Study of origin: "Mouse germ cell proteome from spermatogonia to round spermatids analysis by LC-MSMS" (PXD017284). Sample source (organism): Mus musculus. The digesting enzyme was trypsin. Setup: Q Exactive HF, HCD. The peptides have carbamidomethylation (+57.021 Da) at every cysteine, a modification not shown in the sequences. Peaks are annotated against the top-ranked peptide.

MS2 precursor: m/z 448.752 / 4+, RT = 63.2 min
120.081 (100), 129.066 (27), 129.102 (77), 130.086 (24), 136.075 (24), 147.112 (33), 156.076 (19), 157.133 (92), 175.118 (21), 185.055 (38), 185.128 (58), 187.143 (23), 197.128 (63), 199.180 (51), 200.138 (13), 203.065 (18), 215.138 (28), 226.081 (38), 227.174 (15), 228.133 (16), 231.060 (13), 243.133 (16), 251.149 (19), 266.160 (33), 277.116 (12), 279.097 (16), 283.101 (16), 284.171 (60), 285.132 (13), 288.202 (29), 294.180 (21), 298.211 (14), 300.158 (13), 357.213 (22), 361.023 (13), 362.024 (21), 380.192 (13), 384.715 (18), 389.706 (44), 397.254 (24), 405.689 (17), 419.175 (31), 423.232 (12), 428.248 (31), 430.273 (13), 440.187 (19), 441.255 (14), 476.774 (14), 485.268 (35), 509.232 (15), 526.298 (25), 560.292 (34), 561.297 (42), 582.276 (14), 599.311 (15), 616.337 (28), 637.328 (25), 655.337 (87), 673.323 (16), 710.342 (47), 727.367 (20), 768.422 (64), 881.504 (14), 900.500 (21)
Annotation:
- 147.11: y1
- 284.17: y2
- 397.25: y3
- 526.30: y4
- 655.34: y5
- 768.42: y6
- 384.72: y6++
- 881.50: y7
- 441.26: y7++
- 476.77: y8++
- 357.21: b3
- 428.25: b4
- 485.27: b5
- 599.31: b6
- 300.16: b6++
- 727.37: b7
- 129.10: y1-H2O
- 130.09: y1-NH3
- 266.16: y2-H2O
- 637.33: y5-H2O
- 710.34: b7-NH3
- 298.21: internal-LAL
- 380.19: internal-ELH
- 509.23: internal-EELH
Best match: KLDAGNQLALIEELHK
P(correct): 99%
Share of listed intensity explained: 40%
Bonds covered: 13 of 15
Precursor neutral mass: 1790.979 Da